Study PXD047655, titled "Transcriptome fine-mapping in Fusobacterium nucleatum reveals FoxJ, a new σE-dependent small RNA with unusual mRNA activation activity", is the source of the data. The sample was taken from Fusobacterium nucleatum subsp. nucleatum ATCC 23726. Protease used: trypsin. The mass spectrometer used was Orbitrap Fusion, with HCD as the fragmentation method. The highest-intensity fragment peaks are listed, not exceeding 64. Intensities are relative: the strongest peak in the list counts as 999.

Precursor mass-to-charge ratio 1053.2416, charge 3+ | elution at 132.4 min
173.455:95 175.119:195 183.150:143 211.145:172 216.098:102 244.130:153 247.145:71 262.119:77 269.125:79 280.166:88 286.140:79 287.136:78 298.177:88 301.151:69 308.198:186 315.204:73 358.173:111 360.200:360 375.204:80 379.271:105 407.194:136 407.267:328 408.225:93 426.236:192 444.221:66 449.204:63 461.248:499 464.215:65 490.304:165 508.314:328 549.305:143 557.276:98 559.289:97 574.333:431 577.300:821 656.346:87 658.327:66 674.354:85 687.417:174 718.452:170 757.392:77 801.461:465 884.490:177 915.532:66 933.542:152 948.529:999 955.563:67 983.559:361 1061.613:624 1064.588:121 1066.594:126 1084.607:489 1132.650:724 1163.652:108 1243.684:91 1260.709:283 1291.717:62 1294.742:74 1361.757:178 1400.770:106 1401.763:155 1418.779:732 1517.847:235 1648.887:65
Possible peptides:
#1 KDLGYPPLVTPLSQMVGTQAIFNILTGQR, near certain
PTMs: none
Monoisotopic mass: 3156.7005 Da
Error: +0.8 ppm
Intensity explained: 88%
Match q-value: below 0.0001
Observed mass: 3156.703 Da
Residues the ladder does not order: K1-D2, L3-Y5, P7-L8, P11-L12, S13-Q14, G27-Q28
Peak identities:
y1	175.119
int(PL-CO)	183.150
int(PL)	211.145
int(SQ)	216.098
b2	244.130
int(FN)	262.119
int(GTQ-H2O)	269.125
int(VTP-H2O)	280.166
int(DLG)	286.140
int(GTQ)	287.136
int(VTP)	298.177
int(TQA)	301.151
int(PPL)	308.198
int(GTQA)	358.173
y3	360.200
int(IFN)	375.204
int(PPLV)	407.267
int(PLSQ)	426.236
y4-NH3	444.221
int(DLGY)	449.204
y4	461.248
int(PPLVT)	508.314
a5	549.305
int(PLSQM)	557.276
b5-H2O	559.289
y5	574.333
b5	577.300
b6-H2O	656.346
b6	674.354
y6	687.417
y7	801.461
b8	884.490
y8	948.529
a9	955.563
b9	983.559
y9	1061.613
b10-H2O	1066.594
b10	1084.607
y10	1132.650
b11-H2O	1163.652
y11-NH3	1243.684
y11	1260.709
b12	1294.742
y12	1361.757
y13-H2O	1400.770
y13-NH3	1401.763
y13	1418.779
y14	1517.847
y15	1648.887